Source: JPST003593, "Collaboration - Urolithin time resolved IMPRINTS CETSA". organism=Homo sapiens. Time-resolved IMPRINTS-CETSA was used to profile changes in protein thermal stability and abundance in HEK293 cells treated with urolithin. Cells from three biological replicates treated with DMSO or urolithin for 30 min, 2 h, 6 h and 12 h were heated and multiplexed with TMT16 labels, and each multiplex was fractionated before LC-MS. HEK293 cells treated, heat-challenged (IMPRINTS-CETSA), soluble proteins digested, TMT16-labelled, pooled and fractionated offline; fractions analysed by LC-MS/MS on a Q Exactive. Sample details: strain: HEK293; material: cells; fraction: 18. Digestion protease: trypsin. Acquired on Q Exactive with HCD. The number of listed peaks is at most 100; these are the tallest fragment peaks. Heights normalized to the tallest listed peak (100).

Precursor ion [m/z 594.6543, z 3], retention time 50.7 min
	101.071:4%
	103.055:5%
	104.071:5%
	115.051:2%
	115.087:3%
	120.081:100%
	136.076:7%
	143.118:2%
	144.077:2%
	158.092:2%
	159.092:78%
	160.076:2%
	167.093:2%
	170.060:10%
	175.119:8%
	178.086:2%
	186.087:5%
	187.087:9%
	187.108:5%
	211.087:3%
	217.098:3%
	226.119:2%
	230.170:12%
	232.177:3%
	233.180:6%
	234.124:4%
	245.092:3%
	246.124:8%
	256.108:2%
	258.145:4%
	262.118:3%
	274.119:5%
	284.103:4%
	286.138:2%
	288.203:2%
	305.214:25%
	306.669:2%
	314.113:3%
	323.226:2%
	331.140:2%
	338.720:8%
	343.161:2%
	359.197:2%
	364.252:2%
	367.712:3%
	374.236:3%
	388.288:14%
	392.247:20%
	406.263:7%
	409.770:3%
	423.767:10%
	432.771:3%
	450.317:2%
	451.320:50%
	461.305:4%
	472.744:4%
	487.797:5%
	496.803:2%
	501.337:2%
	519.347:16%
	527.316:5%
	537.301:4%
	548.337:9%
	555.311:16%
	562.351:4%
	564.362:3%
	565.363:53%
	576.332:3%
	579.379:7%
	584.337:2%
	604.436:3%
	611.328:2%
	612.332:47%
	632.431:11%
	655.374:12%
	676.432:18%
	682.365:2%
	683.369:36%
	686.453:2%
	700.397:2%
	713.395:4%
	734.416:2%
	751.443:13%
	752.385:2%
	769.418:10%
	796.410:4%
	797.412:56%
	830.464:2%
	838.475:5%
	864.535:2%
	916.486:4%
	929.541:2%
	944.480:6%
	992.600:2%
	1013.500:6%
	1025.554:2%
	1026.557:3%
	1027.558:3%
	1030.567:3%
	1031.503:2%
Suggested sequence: [TMTpro]-SYGANFSWNK[TMTpro]
Conf.: 99%
PTMs: a TMTpro tag on the N-terminus and a TMTpro tag on K10
Precursor error: +1.0 ppm
Intensity explained: 67%
Bonds covered: 9 of 9
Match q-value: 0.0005
Protein: NADH dehydrogenase [ubiquinone] iron-sulfur protein 4, mitochondrial (NDUFS4, O43181)
Position in protein: 159-168
Observed mass: 1780.941 Da
Residues the ladder does not order: none
Peak labels:
mz,ion
120.081,imm F
159.092,imm W
797.412,b(5)
565.363,y(2)
451.320,y(1)
612.332,b(3)
683.369,b(4)
305.214,tag ion
392.247,b(1)
555.311,b(2)
751.443,y(3)
655.374,a(4)
769.418,a(5)
548.337,y(2)-NH3
246.124,internal SW-CO
136.076,imm Y
1013.500,b(7)-H2O
944.480,b(6)
186.087,internal AN
838.475,y(4)
274.119,internal SW
527.316,a(2)
916.486,a(6)
234.124,internal NF-CO
537.301,b(2)-H2O
262.118,internal NF
367.712,y(3)-NH3++
364.252,a(1)
734.416,y(3)-NH3
256.108,internal SW-H2O
584.337,a(3)
158.092,internal AN-CO